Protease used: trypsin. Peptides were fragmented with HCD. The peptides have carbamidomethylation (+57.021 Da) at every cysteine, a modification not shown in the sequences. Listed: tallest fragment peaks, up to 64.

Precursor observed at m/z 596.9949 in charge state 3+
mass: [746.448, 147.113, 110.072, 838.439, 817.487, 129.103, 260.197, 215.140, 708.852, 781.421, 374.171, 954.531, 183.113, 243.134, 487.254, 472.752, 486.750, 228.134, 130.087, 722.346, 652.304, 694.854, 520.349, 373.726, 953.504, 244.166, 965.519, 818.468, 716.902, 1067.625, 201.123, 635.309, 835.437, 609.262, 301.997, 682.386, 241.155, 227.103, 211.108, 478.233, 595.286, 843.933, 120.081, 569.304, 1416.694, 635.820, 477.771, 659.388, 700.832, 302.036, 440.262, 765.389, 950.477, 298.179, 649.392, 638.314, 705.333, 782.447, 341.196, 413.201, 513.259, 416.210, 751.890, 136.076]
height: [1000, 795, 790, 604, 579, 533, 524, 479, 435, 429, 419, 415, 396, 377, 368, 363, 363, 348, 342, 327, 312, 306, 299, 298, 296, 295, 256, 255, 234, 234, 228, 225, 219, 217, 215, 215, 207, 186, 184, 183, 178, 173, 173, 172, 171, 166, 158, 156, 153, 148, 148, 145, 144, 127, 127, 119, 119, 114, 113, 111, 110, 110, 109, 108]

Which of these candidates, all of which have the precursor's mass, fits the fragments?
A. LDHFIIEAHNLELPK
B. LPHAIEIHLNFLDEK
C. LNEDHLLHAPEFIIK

Which one? C, LNEDHLLHAPEFIIK. The number of matched b and y ions is 3 for A, 3 for B and 23 for C.

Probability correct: 0.99
Marked peaks:
- 110.07: immonium H
- 120.08: immonium F
- 129.10: y(1)-18
- 130.09: y(1)-17
- 147.11: y(1)
- 211.11: b(2)-17
- 227.10: int(PE)
- 228.13: b(2)
- 260.20: y(2)
- 373.73: y(6)^2
- 374.17: int(PEF)
- 477.77: y(8)^2
- 478.23: b(8)-17^2
- 486.75: b(8)^2
- 487.25: int(PEFI)
- 513.26: b(9)-18^2
- 520.35: y(4)
- 609.26: b(5)
- 635.31: b(11)^2
- 649.39: y(5)
- 659.39: y(11)^2
- 708.85: b(12)^2
- 716.90: y(12)^2
- 722.35: b(6)
- 746.45: y(6)
- 765.39: b(13)^2
- 781.42: y(13)^2
- 817.49: y(7)
- 835.44: b(7)
- 838.44: y(14)^2
- 954.53: y(8)
- 1067.63: y(9)
- 1416.69: b(12)